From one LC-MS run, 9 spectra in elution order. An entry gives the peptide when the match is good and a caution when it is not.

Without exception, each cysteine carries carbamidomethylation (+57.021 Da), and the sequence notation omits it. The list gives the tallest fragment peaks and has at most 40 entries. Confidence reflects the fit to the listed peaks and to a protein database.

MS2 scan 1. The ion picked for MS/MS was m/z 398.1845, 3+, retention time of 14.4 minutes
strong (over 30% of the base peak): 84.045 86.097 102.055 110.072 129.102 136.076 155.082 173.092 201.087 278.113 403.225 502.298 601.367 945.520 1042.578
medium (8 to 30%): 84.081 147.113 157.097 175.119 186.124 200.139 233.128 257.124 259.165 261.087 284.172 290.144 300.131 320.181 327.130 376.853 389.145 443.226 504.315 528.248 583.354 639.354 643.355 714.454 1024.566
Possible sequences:
#1 M(ox)ENYHVLDR	0.99
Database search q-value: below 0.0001
Precursor neutral mass: 1191.532 Da
Peak annotations: 175.119 -> y1 | 290.144 -> y2 | 403.225 -> y3 | 502.298 -> y4 | 639.354 -> y5 | 320.181 -> y5++ | 327.130 -> b3-CH4SO | 376.853 -> precursor-CH4SO+++ | 84.045 -> imm E-H2O | 86.097 -> imm L/I | 102.055 -> imm E | 110.072 -> imm H | 136.076 -> imm Y

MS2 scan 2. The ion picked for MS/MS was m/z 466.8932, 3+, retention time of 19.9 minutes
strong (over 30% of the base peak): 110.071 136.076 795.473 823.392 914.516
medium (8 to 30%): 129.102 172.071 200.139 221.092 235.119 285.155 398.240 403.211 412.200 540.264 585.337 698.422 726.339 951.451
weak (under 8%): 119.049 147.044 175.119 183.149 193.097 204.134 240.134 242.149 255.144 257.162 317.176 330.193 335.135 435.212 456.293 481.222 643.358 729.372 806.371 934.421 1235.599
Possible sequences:
#1 YGNIQPWHNNR	0.99
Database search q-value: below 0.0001
Precursor neutral mass: 1397.658 Da
Peak annotations: 175.119 -> y1 | 540.264 -> y4 | 726.339 -> y5 | 823.392 -> y6 | 412.200 -> y6++ | 951.451 -> y7 | 1235.599 -> y10 | 221.092 -> b2 | 335.135 -> b3 | 806.371 -> y6-NH3 | 934.421 -> y7-NH3 | 193.097 -> a2 | 172.071 -> GN internal | 242.149 -> IQ internal | 285.155 -> GNI internal | 110.071 -> imm H | 136.076 -> imm Y
Looks chimeric with: HPLEALPR (2+, m/z 466.77): 235.119 -> b2 | 456.293 -> y4 | 585.337 -> y5 | 698.422 -> y6 | 795.473 -> y7

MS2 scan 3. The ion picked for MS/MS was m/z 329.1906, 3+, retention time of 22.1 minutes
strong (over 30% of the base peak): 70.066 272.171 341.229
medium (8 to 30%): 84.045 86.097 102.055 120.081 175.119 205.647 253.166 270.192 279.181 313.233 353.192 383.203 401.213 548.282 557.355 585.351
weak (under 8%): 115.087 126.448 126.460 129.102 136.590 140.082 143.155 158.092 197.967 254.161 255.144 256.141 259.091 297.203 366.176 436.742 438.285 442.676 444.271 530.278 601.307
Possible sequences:
#1 IRAPFEPR	0.99
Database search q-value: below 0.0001
Precursor neutral mass: 984.550 Da
Peak annotations: 175.119 -> y1 | 272.171 -> y2 | 136.590 -> y2++ | 401.213 -> y3 | 548.282 -> y4 | 436.742 -> y7++ | 270.192 -> b2 | 341.229 -> b3 | 438.285 -> b4 | 585.351 -> b5 | 158.092 -> y1-NH3 | 254.161 -> y2-H2O | 255.144 -> y2-NH3 | 383.203 -> y3-H2O | 253.166 -> b2-NH3 | 313.233 -> a3 | 557.355 -> a5 | 70.066 -> imm P | 84.045 -> imm E-H2O | 86.097 -> imm L/I | 102.055 -> imm E | 120.081 -> imm F

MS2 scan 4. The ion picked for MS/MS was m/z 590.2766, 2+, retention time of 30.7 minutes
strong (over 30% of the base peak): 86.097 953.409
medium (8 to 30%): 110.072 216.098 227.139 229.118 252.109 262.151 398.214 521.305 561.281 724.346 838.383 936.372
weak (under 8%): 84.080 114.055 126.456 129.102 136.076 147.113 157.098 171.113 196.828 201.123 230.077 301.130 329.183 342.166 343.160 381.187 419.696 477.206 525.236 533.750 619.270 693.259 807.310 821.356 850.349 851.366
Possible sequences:
#1 (ac)-ALDNYYHNK	0.99
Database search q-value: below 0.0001
Precursor neutral mass: 1178.539 Da
Peak annotations: 147.113 -> y1 | 398.214 -> y3 | 561.281 -> y4 | 724.346 -> y5 | 838.383 -> y6 | 419.696 -> y6++ | 953.409 -> y7 | 477.206 -> y7++ | 533.750 -> y8++ | 114.055 -> b1 | 227.139 -> b2 | 342.166 -> b3 | 619.270 -> b5 | 129.102 -> y1-H2O | 381.187 -> y3-NH3 | 821.356 -> y6-NH3 | 525.236 -> y8-NH3++ | 201.123 -> LD-CO internal | 229.118 -> LD internal | 230.077 -> DN internal | 252.109 -> HN internal | 301.130 -> YH internal | 343.160 -> LDN internal | 84.080 -> imm K-NH3 | 86.097 -> imm L/I | 110.072 -> imm H | 136.076 -> imm Y

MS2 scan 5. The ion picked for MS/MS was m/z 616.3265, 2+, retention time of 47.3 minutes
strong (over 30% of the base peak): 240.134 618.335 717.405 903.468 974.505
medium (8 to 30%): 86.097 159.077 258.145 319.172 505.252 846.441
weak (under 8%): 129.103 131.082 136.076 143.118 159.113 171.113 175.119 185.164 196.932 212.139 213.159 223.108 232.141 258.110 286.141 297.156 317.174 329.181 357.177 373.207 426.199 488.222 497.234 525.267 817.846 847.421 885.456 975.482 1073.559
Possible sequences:
#1 ASVAGEVLWSGR	0.99
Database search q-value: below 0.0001
Precursor neutral mass: 1230.638 Da
Peak annotations: 175.119 -> y1 | 232.141 -> y2 | 319.172 -> y3 | 505.252 -> y4 | 618.335 -> y5 | 717.405 -> y6 | 846.441 -> y7 | 903.468 -> y8 | 974.505 -> y9 | 159.077 -> b2 | 258.145 -> b3 | 329.181 -> b4 | 488.222 -> y4-NH3 | 885.456 -> y8-H2O | 240.134 -> b3-H2O | 497.234 -> b6-H2O | 131.082 -> a2 | 143.118 -> VA-CO internal | 171.113 -> VA internal | 185.164 -> VL-CO internal | 213.159 -> VL internal | 258.110 -> AGE internal | 286.141 -> GEV internal | 357.177 -> VAGE internal | 86.097 -> imm L/I

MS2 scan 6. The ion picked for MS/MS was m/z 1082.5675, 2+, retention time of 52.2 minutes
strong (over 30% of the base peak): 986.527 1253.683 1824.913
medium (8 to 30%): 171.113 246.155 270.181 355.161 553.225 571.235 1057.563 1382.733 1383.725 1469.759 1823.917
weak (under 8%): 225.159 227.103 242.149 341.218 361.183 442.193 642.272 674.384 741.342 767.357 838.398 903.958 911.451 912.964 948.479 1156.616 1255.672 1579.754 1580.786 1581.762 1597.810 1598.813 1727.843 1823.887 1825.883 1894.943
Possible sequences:
#1 VAVAPEQSEPVAPSQTVLDAR	0.99
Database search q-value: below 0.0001
Precursor neutral mass: 2163.120 Da
Peak annotations: 246.155 -> y2 | 361.183 -> y3 | 674.384 -> y6 | 986.527 -> y9 | 1057.563 -> y10 | 1253.683 -> y12 | 1382.733 -> y13 | 1469.759 -> y14 | 1597.810 -> y15 | 1823.917 -> y17 | 1894.943 -> y18 | 171.113 -> b2 | 270.181 -> b3 | 341.218 -> b4 | 911.451 -> b9 | 1580.786 -> y15-NH3 | 227.103 -> PE internal | 242.149 -> AVA internal | 355.161 -> PEQ internal | 442.193 -> PEQS internal | 571.235 -> PEQSE internal | 1383.725 -> y13 isotope | 1598.813 -> y15 isotope | 1824.913 -> y17 isotope

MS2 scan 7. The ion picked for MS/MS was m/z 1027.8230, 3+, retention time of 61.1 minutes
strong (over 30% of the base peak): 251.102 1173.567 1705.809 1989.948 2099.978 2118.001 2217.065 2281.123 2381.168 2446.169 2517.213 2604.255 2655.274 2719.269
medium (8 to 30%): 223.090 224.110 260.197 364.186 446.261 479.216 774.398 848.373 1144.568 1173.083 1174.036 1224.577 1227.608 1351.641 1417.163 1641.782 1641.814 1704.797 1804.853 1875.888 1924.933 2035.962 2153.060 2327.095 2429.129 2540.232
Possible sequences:
#1 SYIDSATGAVQNAVGNIM(ox)GNRGDQAEGELK	0.60
Precursor neutral mass: 3080.447 Da
Peak annotations: 260.197 -> y2 | 446.261 -> y4 | 774.398 -> y7 | 1704.797 -> y16 | 251.102 -> b2 | 364.186 -> b3 | 479.216 -> b4 | 2099.978 -> y20-NH3 | 2327.095 -> y23-NH3 | 2381.168 -> y24-CH4SO | 848.373 -> b9-H2O | 2118.001 -> b21-H2O | 1705.809 -> y16 isotope

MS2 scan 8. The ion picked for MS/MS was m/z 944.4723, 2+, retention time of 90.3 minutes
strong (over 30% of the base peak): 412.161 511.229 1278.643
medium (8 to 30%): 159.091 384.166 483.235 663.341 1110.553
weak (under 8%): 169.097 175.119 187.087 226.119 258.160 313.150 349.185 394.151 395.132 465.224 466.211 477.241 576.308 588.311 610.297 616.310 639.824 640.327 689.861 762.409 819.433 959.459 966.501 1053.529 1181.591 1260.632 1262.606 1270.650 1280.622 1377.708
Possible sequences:
#1 (pyro)-QNWVVPAGSFGVSVGASSR	0.99
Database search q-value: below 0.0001
Precursor neutral mass: 1886.930 Da
Peak annotations: 175.119 -> y1 | 349.185 -> y3 | 477.241 -> y5 | 576.308 -> y6 | 663.341 -> y7 | 762.409 -> y8 | 819.433 -> y9 | 966.501 -> y10 | 1053.529 -> y11 | 1110.553 -> y12 | 1181.591 -> y13 | 1278.643 -> y14 | 639.824 -> y14++ | 1377.708 -> y15 | 412.161 -> b3 | 511.229 -> b4 | 610.297 -> b5 | 1260.632 -> y14-H2O | 394.151 -> b3-H2O | 395.132 -> b3-NH3 | 384.166 -> a3 | 483.235 -> a4 | 169.097 -> PA internal | 226.119 -> PAG internal | 313.150 -> PAGS internal | 159.091 -> imm W

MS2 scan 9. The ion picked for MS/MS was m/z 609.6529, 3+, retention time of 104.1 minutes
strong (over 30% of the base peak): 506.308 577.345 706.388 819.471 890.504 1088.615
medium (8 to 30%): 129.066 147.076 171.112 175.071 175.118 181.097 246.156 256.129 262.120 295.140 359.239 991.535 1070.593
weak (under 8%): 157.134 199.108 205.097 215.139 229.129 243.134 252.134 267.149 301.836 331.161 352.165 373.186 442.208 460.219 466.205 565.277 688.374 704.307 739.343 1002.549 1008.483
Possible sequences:
#1 SSVGFFNPTAIEAFLAR	0.99
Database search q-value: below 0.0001
Precursor neutral mass: 1825.937 Da
Peak annotations: 175.118 -> y1 | 246.156 -> y2 | 359.239 -> y3 | 506.308 -> y4 | 577.345 -> y5 | 706.388 -> y6 | 819.471 -> y7 | 890.504 -> y8 | 1088.615 -> y10 | 175.071 -> b2 | 331.161 -> b4 | 739.343 -> b7 | 1008.483 -> b10 | 229.129 -> y2-NH3 | 688.374 -> y6-H2O | 1070.593 -> y10-H2O | 256.129 -> b3-H2O | 460.219 -> b5-H2O | 147.076 -> a2 | 171.112 -> PT-CO internal | 181.097 -> PT-H2O internal | 199.108 -> PT internal | 205.097 -> GF internal | 215.139 -> IE-CO internal | 243.134 -> IE internal | 262.120 -> FN internal | 352.165 -> GFF internal | 466.205 -> GFFN internal

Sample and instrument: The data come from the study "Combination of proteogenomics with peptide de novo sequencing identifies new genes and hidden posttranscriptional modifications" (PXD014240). The sample analysed here came from Sordaria macrospora. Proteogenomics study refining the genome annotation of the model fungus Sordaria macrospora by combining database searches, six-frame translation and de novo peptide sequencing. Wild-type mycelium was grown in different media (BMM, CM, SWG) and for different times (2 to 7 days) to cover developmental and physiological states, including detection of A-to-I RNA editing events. The sample: strain: R19027 (wild type); genotype: wild type; genome: PRJNA391581; material: mycelium; time: 7 days; medium: BMM liquid medium; method: trypsin digestion, pH 8. Digestion protease: trypsin.